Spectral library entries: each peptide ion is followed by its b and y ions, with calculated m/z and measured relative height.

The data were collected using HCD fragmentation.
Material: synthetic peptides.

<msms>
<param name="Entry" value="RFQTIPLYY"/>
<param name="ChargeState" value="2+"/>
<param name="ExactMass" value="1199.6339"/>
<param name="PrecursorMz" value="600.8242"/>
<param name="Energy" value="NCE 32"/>
<moz>856.504 646.367 345.145 182.081 1019.567 533.283 555.281 323.687 372.214 432.235 743.420 267.145</moz>
<rel>10000 6899 3401 2500 2400 1600 1100 600 600 200 200 100</rel>
<label>"b7" "b5" "y2" "y1" "b8" "b4" "y4" "b5^2" "b6^2" "b3" "b6" "b4^2"</label>
</msms>

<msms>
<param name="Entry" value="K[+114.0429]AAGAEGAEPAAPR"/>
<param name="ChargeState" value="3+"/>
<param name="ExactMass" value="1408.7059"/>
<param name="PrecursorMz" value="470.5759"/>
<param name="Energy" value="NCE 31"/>
<moz>511.299 256.153 699.342 414.246 770.379 343.209 513.278 272.172 640.341 899.422 642.321 442.241 175.119 314.182 321.664 350.175 385.219 711.378 768.400</moz>
<rel>10000 4700 2900 2000 2000 1100 1000 900 800 800 600 500 300 300 300 300 300 200 200</rel>
<label>"y5" "y5^2" "b7" "y4" "b8" "y3" "b5" "y2" "y6" "b9" "b6" "b4" "y1" "b2" "b6^2" "b7^2" "b3" "y7" "y8"</label>
</msms>

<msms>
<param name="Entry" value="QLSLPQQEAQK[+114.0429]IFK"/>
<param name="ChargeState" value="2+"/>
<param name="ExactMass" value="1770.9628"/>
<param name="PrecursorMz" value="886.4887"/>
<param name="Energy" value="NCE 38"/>
<moz>242.150 329.182 1330.711 294.181 649.403 147.113 848.499 1105.600 977.541 777.462 665.859 407.265 813.436 1233.659 1123.574</moz>
<rel>10000 7002 5298 4700 4099 3899 3301 3101 2900 1899 1300 1200 900 900 500</rel>
<label>"b2" "b3" "y10" "y2" "y4" "y1" "y6" "y8" "y7" "y5" "y10^2" "y3" "b13^2" "y9" "b10"</label>
</msms>

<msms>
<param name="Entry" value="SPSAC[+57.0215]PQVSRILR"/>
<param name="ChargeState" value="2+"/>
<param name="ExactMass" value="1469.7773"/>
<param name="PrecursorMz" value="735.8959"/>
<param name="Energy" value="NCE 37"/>
<moz>175.119 185.092 968.600 692.380 484.804 343.161 272.124 1296.673 503.192 564.819 1128.631 600.338 643.854 288.203 401.287 1070.505 1286.700 743.489</moz>
<rel>10000 4648 4226 3662 3521 3098 2817 2253 2113 1831 1691 1409 1267 1127 1127 845 845 282</rel>
<label>"y1" "b2" "y8" "y12^2" "y8^2" "b4" "b3" "b12" "b5" "y9^2" "y9" "y10^2" "y11^2" "y2" "y3" "b10" "y11" "y6"</label>
</msms>

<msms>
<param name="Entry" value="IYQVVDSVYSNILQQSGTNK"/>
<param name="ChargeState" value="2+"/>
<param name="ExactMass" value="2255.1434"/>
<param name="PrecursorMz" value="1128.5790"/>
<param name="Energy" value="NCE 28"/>
<moz>405.213 1352.680 504.282 1189.617 875.458 506.257 762.374 634.315 603.350 419.225 1102.585 1653.808 277.155 805.409 718.377 1538.781 904.477 988.542 1451.749 1752.876 261.156 1381.700 1067.541 362.203 990.505 147.113 1154.573 1268.616 1494.784 1851.945</moz>
<rel>10000 8198 5698 5000 4800 3999 3899 3301 2800 2200 2200 2000 1600 1600 1500 1500 1400 1300 1200 1000 900 900 700 600 400 300 300 200 200 200</rel>
<label>"b3" "y12" "b4" "y11" "y8" "y5" "y7" "y6" "b5" "y4" "y10" "y15" "b2" "b7" "b6" "y14" "b8" "y9" "y13" "y16" "y2" "b12" "b9" "y3" "y18^2" "y1" "b10" "b11" "b13" "y17"</label>
</msms>